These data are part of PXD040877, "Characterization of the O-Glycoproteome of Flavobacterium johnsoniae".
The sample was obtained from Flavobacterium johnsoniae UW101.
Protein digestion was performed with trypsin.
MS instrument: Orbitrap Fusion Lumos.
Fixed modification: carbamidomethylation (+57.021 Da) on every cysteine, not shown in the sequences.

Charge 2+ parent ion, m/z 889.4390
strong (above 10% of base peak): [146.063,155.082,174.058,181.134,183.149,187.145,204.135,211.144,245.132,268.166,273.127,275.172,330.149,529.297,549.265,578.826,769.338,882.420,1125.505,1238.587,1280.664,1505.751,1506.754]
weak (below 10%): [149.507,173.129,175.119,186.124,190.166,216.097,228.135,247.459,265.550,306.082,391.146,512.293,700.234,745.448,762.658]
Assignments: [(204.14, "y2 +GK"), (275.17, "y3 +A"), (769.34, "y7"), (882.42, "y8 +L"), (1125.51, "y10 +DQ"), (1238.59, "y11 +I"), (1505.75, "y14 +GPI"), (174.06, "b1 +(+26)-M(ox)"), (273.13, "b2 +V"), (330.15, "b3 +G"), (186.12, "y2-H2O"), (549.27, "y5-H2O"), (146.06, "a1"), (245.13, "a2"), (155.08, "internal-GP"), (183.15, "internal-PI-CO"), (211.14, "internal-PI"), (268.17, "internal-GPI"), (1506.75, "y14+i")]
What it could be:
#1 (+26)-M(ox)VGPIIDQLSDEYAGK (prob. 85%)
Mass error: +1.7 ppm
Explained intensity: 71%
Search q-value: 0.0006
Taxon: Flavobacterium johnsoniae
Residues the ladder does not order: P4-I5, D7-Q8, S10-Y13, G15-K16